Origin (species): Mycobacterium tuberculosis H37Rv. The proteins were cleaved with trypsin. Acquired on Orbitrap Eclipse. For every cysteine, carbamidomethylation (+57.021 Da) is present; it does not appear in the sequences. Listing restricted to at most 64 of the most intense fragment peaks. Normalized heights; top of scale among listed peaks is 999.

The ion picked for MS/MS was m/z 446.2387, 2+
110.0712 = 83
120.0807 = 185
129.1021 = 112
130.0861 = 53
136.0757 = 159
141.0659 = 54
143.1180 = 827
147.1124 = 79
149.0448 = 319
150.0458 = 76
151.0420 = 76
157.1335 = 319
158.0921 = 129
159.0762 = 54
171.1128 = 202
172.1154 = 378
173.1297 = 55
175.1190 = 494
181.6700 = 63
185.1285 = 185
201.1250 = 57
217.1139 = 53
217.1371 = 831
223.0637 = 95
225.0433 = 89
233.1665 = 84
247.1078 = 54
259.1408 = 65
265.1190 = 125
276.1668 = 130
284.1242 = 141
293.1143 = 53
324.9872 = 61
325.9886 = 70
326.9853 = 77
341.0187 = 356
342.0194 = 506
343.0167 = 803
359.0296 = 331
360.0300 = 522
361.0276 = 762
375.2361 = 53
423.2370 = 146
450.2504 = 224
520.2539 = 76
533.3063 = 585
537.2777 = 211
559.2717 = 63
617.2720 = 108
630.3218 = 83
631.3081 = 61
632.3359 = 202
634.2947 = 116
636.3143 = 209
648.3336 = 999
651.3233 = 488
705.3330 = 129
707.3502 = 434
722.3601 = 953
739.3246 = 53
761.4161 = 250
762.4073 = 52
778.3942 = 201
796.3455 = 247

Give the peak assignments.
120.08 -> imm F, 157.13 -> a2, 158.09 -> y1-17, 175.12 -> y1, 185.13 -> b2, 217.11 -> y4-17^2+, 450.25 -> y4, 636.31 -> y6, 707.35 -> y7, 778.39 -> y8

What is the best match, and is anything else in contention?
LAAGEAFGR, probability 0.99
Probably co-isolated: MIDGTSLR (2+), giving 375.24 -> y3, 533.31 -> y5, 648.33 -> y6, 761.42 -> y7